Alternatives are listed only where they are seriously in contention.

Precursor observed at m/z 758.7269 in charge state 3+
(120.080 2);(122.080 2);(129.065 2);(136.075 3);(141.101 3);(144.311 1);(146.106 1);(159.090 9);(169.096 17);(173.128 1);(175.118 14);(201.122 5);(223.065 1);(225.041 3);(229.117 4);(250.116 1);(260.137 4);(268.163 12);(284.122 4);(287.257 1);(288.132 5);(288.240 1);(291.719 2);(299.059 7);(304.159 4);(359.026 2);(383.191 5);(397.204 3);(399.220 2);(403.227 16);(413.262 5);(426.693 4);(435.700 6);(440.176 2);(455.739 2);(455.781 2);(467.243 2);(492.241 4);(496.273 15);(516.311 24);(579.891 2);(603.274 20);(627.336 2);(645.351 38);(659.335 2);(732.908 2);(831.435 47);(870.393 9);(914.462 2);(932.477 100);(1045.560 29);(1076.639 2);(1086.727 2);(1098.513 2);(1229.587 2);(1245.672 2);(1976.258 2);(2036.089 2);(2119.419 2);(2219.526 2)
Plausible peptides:
1. LDPAVYGDPTSLITWEIVER, 0.99
Modified residues: none; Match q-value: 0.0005; Observed mass: 2273.159 Da; Order taken from the database: L1-D2, P3-A4, G7-T10, S11-L12
Peak identities:
136.08 immonium Y
141.10 int. PA-CO
159.09 immonium W
169.10 int. PA
175.12 y_1
201.12 a_2
229.12 b_2
260.14 int. TW-CO
268.16 int. PAV
284.12 int. DPA
288.13 int. TW
304.16 y_2
383.19 int. DPAV
397.20 b_4
399.22 int. PTSL
403.23 y_3
496.27 b_5
516.31 y_4
603.27 int. PAVYGD
627.34 y_5-H2O
645.35 y_5
659.34 b_6
831.44 y_6
914.46 y_7-H2O
932.48 y_7
1045.56 y_8
1229.59 b_12
1245.67 y_10

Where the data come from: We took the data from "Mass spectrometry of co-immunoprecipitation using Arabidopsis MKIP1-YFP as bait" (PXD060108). The analysed material came from Arabidopsis thaliana. Sample conditions: strain: Col-0; extract: anti-YFP co-immunoprecipitate. Cleaved with trypsin. What were the spectra measured on? Q Exactive. Multiply charged fragments may be listed at their singly charged m/z, since the data were charge-deconvoluted.